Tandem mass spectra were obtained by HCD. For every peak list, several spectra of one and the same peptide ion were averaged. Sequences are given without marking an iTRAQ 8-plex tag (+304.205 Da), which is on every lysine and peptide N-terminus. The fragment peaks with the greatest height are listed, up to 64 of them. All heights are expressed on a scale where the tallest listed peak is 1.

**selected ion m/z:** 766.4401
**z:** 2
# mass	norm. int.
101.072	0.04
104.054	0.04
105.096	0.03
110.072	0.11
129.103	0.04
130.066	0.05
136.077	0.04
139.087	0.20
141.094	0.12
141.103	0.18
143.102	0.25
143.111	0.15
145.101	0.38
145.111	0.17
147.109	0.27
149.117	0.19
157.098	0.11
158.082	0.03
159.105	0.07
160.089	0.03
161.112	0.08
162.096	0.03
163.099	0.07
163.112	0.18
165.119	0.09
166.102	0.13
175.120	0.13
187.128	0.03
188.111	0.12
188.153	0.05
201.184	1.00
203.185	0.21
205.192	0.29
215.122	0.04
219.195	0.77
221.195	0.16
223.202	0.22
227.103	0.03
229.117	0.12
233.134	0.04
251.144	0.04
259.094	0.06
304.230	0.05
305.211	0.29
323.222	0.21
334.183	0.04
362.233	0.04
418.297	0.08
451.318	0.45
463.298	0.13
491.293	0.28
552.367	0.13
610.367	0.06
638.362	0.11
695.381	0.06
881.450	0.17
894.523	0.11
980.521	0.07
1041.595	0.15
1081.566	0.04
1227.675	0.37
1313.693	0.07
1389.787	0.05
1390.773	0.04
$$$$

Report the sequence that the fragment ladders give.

Since the precursor at m/z 766.4401 has charge 2+, its neutral mass is 1530.866 Da.

In the y series, reading runs from the C-terminus and begins at water plus a proton (19.018):
y1 451.318: +432.300 = K(+304.21)
y2 552.367: +101.049 = T
y 894.523: +342.156 = an unresolved gap
y 1041.595: +147.072 = F
Spacing between the final y ion and MH+: 490.28 = W with the terminal +304.21

b ions read from the N-terminal end; the starting point is a proton (1.007):
b1 491.293: +490.286 = W with the terminal +304.21
b2 638.362: +147.069 = F
b3 695.381: +57.019 = G
b 881.450: +186.069 = tentatively W, or A + D, or E + G, order unknown
b 980.521: +99.071 = V
b 1081.566: +101.045 = T
From the last b ion to the whole peptide (MH+ - H2O): 432.30 = K(+304.21)

These steps get as far as WFG<186.069>VTK, leaving the gaps open.

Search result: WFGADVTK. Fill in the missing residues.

AD weighs 186.064, for the gap of 186.069.
Its calculated mass is 1530.866 Da, and the precursor gives 1530.866.

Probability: 99%
Peak labels:
305.211  intact tag
451.318  y1
463.298  a1
491.293  b1
552.367  y2
610.367  a2
638.362  b2
695.381  b3
881.450  b5
894.523  y6
980.521  b6
1041.595  y7
1081.566  b7